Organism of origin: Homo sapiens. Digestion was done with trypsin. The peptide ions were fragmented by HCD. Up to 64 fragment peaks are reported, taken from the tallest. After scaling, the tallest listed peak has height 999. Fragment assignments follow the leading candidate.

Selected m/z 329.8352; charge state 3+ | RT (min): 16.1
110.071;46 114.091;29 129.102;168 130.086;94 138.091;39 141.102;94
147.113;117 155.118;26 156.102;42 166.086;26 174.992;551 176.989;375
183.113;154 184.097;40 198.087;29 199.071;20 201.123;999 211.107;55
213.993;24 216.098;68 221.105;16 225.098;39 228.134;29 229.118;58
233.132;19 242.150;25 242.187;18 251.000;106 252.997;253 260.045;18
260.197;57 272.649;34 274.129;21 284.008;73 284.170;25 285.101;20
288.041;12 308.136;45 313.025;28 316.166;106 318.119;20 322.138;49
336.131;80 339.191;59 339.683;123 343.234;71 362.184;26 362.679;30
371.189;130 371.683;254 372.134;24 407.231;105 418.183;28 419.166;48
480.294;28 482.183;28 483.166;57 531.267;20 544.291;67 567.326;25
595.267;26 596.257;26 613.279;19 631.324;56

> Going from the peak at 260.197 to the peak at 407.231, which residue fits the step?
The spacing comes out at 147.034. That corresponds to methionine (M) with oxidation, residue mass 147.035.

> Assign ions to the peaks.
y1 +K at 147.113, y2 +I at 260.197, y3 +M(ox) at 407.231, y4 +H at 544.291, y4 2+ at 272.649, y5 +S at 631.324, y5 2+ at 316.166, b2 +DL at 229.118, y1-H2O at 129.102, y1-NH3 at 130.086, y2-H2O at 242.187, y3-CH4SO at 343.234, y4-CH4SO at 480.294, y5-CH4SO at 567.326, y6-H2O 2+ at 371.189, y6-NH3 2+ at 371.683, b2-H2O at 211.107, a2 at 201.123, int(QS-H2O) at 198.087, int(QS) at 216.098, int(SH) at 225.098, int(LQ) at 242.150, int(HM(ox)) at 285.101, int(SHM(ox)) at 372.134, H immonium at 110.071

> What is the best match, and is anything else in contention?
DLQSHM(ox)IK (prob. 99%)

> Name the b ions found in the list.
b2.

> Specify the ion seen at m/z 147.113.
What appears at m/z 147.113 is y1, namely the last residue (K), charge 1+.